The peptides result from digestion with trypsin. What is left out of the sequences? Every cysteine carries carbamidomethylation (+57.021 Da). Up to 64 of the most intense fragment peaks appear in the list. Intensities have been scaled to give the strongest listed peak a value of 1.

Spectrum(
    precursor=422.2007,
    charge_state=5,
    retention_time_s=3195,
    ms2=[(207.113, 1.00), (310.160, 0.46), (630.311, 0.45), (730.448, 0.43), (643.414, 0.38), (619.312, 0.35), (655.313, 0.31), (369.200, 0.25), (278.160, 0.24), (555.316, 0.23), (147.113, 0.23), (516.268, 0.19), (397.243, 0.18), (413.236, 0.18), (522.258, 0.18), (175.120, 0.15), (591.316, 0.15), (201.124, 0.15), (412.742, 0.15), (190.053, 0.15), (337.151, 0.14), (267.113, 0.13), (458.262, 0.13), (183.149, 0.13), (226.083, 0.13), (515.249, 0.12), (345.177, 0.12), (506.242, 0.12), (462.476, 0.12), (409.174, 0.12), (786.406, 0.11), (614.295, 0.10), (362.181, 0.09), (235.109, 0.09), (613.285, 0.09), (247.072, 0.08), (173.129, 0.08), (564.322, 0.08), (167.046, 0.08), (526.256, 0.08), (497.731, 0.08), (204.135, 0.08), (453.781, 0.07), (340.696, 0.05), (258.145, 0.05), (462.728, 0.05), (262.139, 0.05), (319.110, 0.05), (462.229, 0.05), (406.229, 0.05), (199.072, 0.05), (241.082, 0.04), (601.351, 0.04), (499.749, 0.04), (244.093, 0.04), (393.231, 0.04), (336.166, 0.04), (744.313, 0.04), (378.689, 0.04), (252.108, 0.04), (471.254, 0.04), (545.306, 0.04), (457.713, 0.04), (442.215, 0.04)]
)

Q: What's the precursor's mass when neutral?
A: It comes to 2105.967 Da, via (m/z − 1.00728) × 5.

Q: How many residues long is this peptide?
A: Residues: 17.

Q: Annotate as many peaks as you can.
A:
147.113 → y1
262.139 → y2
409.174 → y3
522.258 → y4
619.312 → y5
310.160 → y5^2
378.689 → y6^2
499.749 → y8^2
244.093 → b2
497.731 → b8^2
345.177 → y3-CH4SO
458.262 → y4-CH4SO
555.316 → y5-CH4SO
278.160 → y5-CH4SO^2
226.083 → b2-H2O

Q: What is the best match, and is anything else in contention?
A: NEEENHKLDIEHPLM(+15.99)DK 99%

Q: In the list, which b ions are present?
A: b2 and b8.

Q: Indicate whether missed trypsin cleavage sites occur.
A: Number missed: 1, directly after K7.